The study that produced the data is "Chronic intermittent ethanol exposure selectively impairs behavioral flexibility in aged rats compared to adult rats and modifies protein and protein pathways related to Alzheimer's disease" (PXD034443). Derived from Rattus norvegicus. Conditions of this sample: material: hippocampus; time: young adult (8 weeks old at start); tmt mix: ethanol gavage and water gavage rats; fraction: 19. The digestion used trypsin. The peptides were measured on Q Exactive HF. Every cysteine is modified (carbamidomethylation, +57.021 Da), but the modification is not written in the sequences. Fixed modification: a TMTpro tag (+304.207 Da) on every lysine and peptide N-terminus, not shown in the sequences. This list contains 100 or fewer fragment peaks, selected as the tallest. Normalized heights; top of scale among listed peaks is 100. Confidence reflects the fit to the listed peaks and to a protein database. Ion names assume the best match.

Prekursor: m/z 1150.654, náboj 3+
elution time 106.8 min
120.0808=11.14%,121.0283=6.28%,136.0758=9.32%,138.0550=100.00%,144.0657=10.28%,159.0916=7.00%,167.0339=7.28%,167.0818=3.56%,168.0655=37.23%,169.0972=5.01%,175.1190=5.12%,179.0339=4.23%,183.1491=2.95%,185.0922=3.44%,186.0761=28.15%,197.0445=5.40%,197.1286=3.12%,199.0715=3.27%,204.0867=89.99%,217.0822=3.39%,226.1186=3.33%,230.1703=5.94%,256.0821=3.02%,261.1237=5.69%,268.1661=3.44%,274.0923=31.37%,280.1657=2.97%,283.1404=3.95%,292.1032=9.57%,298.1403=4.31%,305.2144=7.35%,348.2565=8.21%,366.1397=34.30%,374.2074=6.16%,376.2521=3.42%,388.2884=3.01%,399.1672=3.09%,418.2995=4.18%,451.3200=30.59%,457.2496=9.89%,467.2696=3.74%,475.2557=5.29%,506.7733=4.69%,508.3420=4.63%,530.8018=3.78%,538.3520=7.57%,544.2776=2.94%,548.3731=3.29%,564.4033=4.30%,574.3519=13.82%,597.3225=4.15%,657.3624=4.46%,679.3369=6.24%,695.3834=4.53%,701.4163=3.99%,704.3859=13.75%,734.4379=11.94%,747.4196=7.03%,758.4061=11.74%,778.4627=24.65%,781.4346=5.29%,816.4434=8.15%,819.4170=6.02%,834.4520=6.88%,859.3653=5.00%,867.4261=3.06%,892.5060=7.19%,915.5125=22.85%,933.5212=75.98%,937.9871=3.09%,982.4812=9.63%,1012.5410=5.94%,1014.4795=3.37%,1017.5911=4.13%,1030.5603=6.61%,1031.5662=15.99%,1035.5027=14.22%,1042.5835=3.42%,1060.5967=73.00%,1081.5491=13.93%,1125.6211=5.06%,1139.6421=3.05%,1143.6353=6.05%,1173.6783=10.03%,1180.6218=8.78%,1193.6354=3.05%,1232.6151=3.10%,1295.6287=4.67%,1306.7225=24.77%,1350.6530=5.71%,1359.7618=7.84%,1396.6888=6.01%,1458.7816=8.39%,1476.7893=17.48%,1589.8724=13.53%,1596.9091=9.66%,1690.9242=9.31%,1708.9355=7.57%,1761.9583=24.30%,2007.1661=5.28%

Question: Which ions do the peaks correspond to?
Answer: y1 = 451.3200, y4 = 778.4627, y5 = 892.5060, y7 = 1060.5967, y7++ = 530.8018, y8 = 1173.6783, y9 = 1359.7618, b4 = 747.4196, b5 = 834.4520, b6 = 933.5212, b8 = 1193.6354, b9 = 1306.7225, b13 = 1708.9355, y7-H2O = 1042.5835, b5-H2O = 816.4434, b6-H2O = 915.5125, b11-H2O = 1476.7893, b12-H2O = 1589.8724, b13-H2O = 1690.9242, b14-H2O = 1761.9583, int PAN = 283.1404, int PYL = 374.2074, int PYLT = 475.2557, immonium Y = 136.0758, immonium W = 159.0916, whole tag = 305.2144

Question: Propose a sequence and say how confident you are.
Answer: EAEISVPYLTSITALVVWLPANPTEK
ID confidence: 0.99
Could also be: -

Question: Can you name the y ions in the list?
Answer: y1, y4, y5, y7, y8 and y9.

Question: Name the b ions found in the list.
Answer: b4, b5, b6, b8, b9 and b13.

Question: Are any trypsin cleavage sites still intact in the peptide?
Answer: It has none.

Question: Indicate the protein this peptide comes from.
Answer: Microtubule-associated protein 1A (Map1a, P34926), residues 236 to 261 (shared; other genes: 2).